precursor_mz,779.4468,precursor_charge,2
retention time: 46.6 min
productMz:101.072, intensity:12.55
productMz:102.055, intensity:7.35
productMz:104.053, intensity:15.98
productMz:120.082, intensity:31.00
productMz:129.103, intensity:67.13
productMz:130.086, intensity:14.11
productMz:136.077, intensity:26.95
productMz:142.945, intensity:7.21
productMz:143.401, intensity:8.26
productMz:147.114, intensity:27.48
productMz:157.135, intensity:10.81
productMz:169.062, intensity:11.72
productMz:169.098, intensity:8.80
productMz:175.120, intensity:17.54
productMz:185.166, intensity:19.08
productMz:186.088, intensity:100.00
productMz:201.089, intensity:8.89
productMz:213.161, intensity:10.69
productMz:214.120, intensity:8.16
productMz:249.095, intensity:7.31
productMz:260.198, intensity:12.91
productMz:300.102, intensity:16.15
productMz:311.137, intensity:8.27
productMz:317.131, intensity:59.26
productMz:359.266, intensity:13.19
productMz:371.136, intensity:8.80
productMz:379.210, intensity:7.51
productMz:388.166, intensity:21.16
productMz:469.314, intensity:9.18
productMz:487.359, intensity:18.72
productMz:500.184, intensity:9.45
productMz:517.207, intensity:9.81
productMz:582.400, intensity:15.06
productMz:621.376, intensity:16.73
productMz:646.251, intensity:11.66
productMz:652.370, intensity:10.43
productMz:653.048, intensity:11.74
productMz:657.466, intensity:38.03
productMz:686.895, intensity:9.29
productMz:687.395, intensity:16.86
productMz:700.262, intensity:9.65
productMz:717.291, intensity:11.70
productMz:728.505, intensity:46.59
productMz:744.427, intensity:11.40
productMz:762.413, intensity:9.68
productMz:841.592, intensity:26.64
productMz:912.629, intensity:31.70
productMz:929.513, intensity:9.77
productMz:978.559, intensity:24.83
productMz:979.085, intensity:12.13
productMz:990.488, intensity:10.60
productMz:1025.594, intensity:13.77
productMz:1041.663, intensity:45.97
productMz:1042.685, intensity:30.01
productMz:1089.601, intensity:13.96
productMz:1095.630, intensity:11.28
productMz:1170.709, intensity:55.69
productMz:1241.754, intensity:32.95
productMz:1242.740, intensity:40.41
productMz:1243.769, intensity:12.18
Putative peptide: ANMAEEALAGLKVIK
Probability correct: 90%
Calculated monoisotopic mass: 1556.8596 Da | Mass error: +12.5 ppm | Share of listed intensity explained: 65% | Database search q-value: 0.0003 | Order taken from the database: A1-N2, G10-L11
Marked peaks: 102.055 (E immonium) | 104.053 (M immonium) | 129.103 (y1-18) | 130.086 (y1-17) | 147.114 (y1) | 169.062 (b2-17) | 185.166 (internal-VI-28) | 186.088 (b2) | 201.089 (internal-AE) | 213.161 (internal-VI) | 260.198 (y2) | 300.102 (b3-17) | 317.131 (b3) | 359.266 (y3) | 371.136 (b4-17) | 388.166 (b4) | 487.359 (y4) | 500.184 (b5-17) | 517.207 (b5) | 621.376 (y12^2+) | 646.251 (b6) | 657.466 (y6) | 686.895 (y13^2+) | 700.262 (b7-17) | 717.291 (b7) | 728.505 (y7) | 841.592 (y8) | 912.629 (y9) | 1041.663 (y10) | 1170.709 (y11) | 1241.754 (y12)

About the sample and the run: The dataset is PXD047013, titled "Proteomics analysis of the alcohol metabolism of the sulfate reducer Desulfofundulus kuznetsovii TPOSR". Sample source (organism): Desulfofundulus sp. TPOSR. The enzyme used for digestion was trypsin. Fragmentation: HCD; instrument: Orbitrap Exploris 480.